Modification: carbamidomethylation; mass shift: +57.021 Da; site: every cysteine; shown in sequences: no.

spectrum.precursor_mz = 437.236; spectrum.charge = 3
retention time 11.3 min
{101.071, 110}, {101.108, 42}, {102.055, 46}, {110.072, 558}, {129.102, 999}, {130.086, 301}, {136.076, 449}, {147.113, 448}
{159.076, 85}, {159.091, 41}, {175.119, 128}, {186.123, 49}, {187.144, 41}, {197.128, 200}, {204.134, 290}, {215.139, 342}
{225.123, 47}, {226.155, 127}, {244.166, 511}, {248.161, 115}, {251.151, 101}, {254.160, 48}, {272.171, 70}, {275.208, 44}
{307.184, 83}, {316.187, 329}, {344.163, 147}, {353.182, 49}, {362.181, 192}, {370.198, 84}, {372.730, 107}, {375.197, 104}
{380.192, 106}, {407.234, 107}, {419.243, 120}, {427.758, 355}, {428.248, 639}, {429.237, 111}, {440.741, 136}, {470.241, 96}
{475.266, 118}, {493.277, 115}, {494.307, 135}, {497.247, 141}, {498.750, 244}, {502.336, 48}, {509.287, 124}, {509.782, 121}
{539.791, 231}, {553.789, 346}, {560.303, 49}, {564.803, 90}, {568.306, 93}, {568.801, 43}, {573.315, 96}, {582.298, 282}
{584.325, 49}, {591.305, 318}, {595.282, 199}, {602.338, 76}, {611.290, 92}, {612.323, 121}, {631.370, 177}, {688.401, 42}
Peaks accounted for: imm Q 101.07, imm K 101.11, imm E 102.06, y1-18 129.10, y1-17 130.09, y1 147.11, y2-18 186.12, y2 204.13, b2 254.16, y7(2+) 407.23, b7(2+) 440.74, b4 497.25, b9(2+) 553.79, b10(2+) 582.30, b5 611.29
Peptide call: RPQDNLRPEGK
Reliability: 99%
Elemental formula: C54H92N20O18
Calculated mass: 1308.6898 Da
Bonds covered: 6 of 10
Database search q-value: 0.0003
Order not shown by the fragments: R1-P2, Q3-D4, L6-R7, P8-E9

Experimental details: Sample origin: Nasonia vitripennis. Digestion was done with trypsin. Instrument for these spectra: Q Exactive HF.